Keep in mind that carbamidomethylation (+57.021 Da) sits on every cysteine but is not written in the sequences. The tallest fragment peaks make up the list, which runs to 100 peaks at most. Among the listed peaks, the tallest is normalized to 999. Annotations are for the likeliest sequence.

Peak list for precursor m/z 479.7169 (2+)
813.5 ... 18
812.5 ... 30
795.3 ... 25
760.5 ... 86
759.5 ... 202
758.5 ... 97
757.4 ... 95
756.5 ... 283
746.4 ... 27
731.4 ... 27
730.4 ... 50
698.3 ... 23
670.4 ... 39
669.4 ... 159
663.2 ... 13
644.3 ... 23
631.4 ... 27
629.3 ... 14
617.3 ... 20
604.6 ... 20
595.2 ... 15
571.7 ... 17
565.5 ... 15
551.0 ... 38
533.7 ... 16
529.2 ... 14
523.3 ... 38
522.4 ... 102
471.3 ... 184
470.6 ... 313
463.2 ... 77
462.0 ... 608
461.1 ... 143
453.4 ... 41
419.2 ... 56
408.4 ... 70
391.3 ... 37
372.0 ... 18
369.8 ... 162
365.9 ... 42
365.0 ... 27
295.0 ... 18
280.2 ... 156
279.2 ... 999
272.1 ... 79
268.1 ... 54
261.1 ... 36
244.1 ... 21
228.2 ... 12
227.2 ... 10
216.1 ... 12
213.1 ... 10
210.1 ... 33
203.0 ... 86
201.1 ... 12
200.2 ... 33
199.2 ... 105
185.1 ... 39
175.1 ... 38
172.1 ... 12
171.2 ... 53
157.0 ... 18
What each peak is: y2 +NK 261.1 | y3 +F 408.4 | y4 +N 522.4 | y5 +F 669.4 | y6 +S 756.5 | b2 +DS 203.0 | b6 698.3 | b7 +N 812.5 | y2-NH3 244.1 | y3-NH3 391.3 | y6-H2O 2+ 369.8 | b2-H2O 185.1 | b3-H2O 272.1 | b4-H2O 419.2 | b7-NH3 795.3 | a2 175.1 | precursor-H2O 2+ 470.6 | y6 iso1 757.4 | b7 iso1 813.5
Shortlist:
- DSSFNFNK [99%]
Modified residues: none
Backbone bonds with an ion: 6 of 7
Source protein: SWI/SNF chromatin-remodeling complex subunit SWI1 (SWI1, P09547)
Order not shown by the fragments: D1-S2

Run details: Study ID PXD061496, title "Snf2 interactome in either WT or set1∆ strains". The origin of the sample is Saccharomyces cerevisiae. Sample details: material: Snf2-GFP affinity purification; extract: GFP nanobody pull-down, in-gel trypsin digest. The peptides come from proteins digested with trypsin. Acquisition instrument: Orbitrap Fusion. Fragment m/z values are accurate only to about 0.5.